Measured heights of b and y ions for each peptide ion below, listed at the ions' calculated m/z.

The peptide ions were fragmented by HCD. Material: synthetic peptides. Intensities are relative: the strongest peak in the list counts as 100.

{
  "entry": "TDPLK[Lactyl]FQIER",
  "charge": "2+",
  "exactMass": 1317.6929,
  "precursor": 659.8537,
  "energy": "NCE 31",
  "mz": [175.119, 217.082, 304.162, 314.135, 417.246, 427.219, 446.748, 503.290, 508.277, 545.304, 551.816, 572.798, 609.330, 627.335, 692.373, 774.403, 892.489, 902.462, 1005.573, 1102.625, 1144.589, 1217.652],
  "intensity": [32.9, 19.0, 12.1, 8.3, 12.6, 3.9, 3.4, 6.2, 2.4, 18.9, 100.0, 1.8, 5.4, 5.6, 63.1, 1.9, 50.9, 0.7, 30.2, 29.3, 2.8, 1.2],
  "annotation": ["y1", "b2", "y2", "b3", "y3", "b4", "y6++", "y7++", "b8++", "y4", "y8++", "b9++", "y9++", "b5", "y5", "b6", "y6", "b7", "y7", "y8", "b9", "y9"]
}

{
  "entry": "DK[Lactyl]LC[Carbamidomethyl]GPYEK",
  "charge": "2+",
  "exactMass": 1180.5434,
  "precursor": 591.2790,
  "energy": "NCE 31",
  "mz": [147.113, 276.155, 297.150, 316.150, 323.647, 429.234, 433.707, 439.219, 536.271, 593.293, 743.339, 906.403],
  "intensity": [49.9, 13.9, 1.6, 100.0, 0.2, 26.7, 0.3, 3.8, 19.1, 59.0, 0.3, 1.3],
  "annotation": ["y1", "y2", "y5++", "b2", "b5++", "b3", "y7++", "y3", "y4", "y5", "b6", "b7"]
}

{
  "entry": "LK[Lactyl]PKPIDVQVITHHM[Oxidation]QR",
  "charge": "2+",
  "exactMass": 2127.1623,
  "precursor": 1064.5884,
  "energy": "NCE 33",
  "mz": [175.119, 303.178, 411.260, 450.213, 539.355, 587.272, 724.331, 795.414, 825.378, 938.463, 1037.531, 1165.589, 1264.658, 1379.685, 1589.822],
  "intensity": [39.4, 18.8, 16.4, 12.0, 10.8, 23.9, 17.1, 66.0, 26.8, 27.7, 24.5, 29.5, 32.6, 28.3, 100.0],
  "annotation": ["y1", "y2", "b3", "y3", "b4", "y4", "y5", "y13++", "y6", "y7", "y8", "y9", "y10", "y11", "y13"]
}

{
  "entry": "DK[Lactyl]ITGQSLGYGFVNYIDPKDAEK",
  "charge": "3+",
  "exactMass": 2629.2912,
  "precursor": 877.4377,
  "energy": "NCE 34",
  "mz": [147.113, 316.150, 344.187, 347.193, 458.243, 687.367, 915.478, 1078.542, 1192.584, 1291.653],
  "intensity": [8.4, 2.4, 3.5, 3.2, 3.7, 1.8, 100.0, 26.5, 40.5, 17.1],
  "annotation": ["y1", "b2", "y6++", "y3", "y8++", "y6", "y8", "y9", "y10", "y11"]
}

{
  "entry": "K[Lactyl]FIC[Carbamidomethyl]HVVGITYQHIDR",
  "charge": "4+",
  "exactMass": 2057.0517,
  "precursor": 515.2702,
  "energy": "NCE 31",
  "mz": [175.119, 270.648, 290.146, 334.677, 348.192, 403.230, 461.276, 466.733, 479.925, 507.265, 523.275, 533.268, 540.289, 551.786, 552.617, 601.320, 614.331, 650.854, 668.347, 719.383, 759.892, 831.411, 884.964, 932.458, 1102.564, 1201.632],
  "intensity": [100.0, 5.2, 3.1, 0.4, 6.3, 9.4, 1.0, 4.7, 1.1, 0.2, 0.6, 1.5, 12.6, 4.0, 2.0, 9.1, 1.0, 0.5, 3.1, 1.1, 0.2, 1.5, 2.0, 7.0, 2.2, 1.2],
  "annotation": ["y1", "y4++", "y2", "y5++", "b2", "y3", "b3", "y7++", "y12+++", "b8++", "y8++", "y13+++", "y4", "y9++", "b13+++", "y10++", "b10++", "y11++", "y5", "y12++", "b12++", "y6", "b14++", "y7", "y9", "y10"]
}

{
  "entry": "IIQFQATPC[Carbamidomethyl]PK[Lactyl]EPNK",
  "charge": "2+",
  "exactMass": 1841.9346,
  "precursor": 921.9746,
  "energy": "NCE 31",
  "mz": [147.113, 227.175, 261.156, 355.234, 358.208, 487.251, 502.302, 630.361, 678.853, 687.367, 701.398, 784.420, 802.446, 808.891, 944.451, 1341.647],
  "intensity": [38.5, 56.8, 14.9, 100.0, 64.2, 12.1, 15.9, 7.9, 2.0, 4.8, 15.6, 59.9, 10.6, 2.9, 0.5, 4.5],
  "annotation": ["y1", "b2", "y2", "b3", "y3", "y4", "b4", "b5", "b11++", "y5", "b6", "y6", "b7", "y13++", "y7", "y11"]
}

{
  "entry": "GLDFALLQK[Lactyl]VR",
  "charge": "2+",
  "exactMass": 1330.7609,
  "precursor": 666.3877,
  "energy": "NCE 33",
  "mz": [171.113, 175.119, 274.187, 286.140, 433.208, 474.303, 504.245, 602.362, 617.329, 715.446, 828.530, 899.567, 1046.636, 1161.663],
  "intensity": [29.8, 28.0, 12.0, 47.6, 4.2, 30.6, 16.9, 71.1, 7.6, 98.9, 100.0, 83.5, 27.7, 30.0],
  "annotation": ["b2", "y1", "y2", "b3", "b4", "y3", "b5", "y4", "b6", "y5", "y6", "y7", "y8", "y9"]
}

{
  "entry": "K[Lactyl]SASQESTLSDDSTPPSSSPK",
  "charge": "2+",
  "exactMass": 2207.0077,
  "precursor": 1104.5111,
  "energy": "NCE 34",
  "mz": [147.113, 288.155, 331.198, 418.230],
  "intensity": [20.8, 16.7, 100.0, 68.2],
  "annotation": ["y1", "b2", "y3", "y4"]
}

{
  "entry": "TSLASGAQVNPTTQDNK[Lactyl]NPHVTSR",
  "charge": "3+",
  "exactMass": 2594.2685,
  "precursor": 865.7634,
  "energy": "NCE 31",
  "mz": [175.119, 182.103, 189.087, 262.151, 302.171, 348.693, 363.199, 373.208, 462.267, 599.326, 684.337, 696.379, 716.357, 810.422, 815.426, 833.911, 890.932, 940.466, 1004.496, 1010.538, 1040.014, 1068.525, 1112.041, 1124.581, 1147.560, 1204.102, 1239.608, 1367.666, 1468.714, 1569.762, 1666.814, 1780.857],
  "intensity": [22.6, 2.0, 30.1, 18.1, 54.2, 5.7, 71.7, 3.3, 11.1, 11.9, 1.9, 100.0, 18.1, 38.2, 8.1, 93.8, 21.1, 10.4, 9.1, 7.8, 18.0, 30.3, 14.7, 12.9, 6.3, 9.5, 11.0, 13.0, 2.0, 6.5, 6.1, 9.6],
  "annotation": ["y1", "y3++", "b2", "y2", "b3", "y6++", "y3", "b4", "y4", "y5", "y11++", "y6", "b8", "y7", "b9", "y14++", "y15++", "y16++", "y17++", "y8", "y18++", "y19++", "y20++", "y9", "y21++", "y22++", "y10", "y11", "y12", "y13", "y14", "y15"]
}

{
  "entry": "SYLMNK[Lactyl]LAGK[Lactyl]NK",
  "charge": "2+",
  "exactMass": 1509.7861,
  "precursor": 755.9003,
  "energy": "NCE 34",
  "mz": [147.113, 251.103, 261.156, 364.187, 461.272, 518.293, 589.330, 702.414, 809.386, 902.531, 1016.573, 1147.614, 1260.698],
  "intensity": [38.5, 100.0, 33.3, 52.5, 20.1, 67.5, 74.9, 67.9, 9.6, 27.0, 51.9, 61.6, 20.5],
  "annotation": ["y1", "b2", "y2", "b3", "y3", "y4", "y5", "y6", "b6", "y7", "y8", "y9", "y10"]
}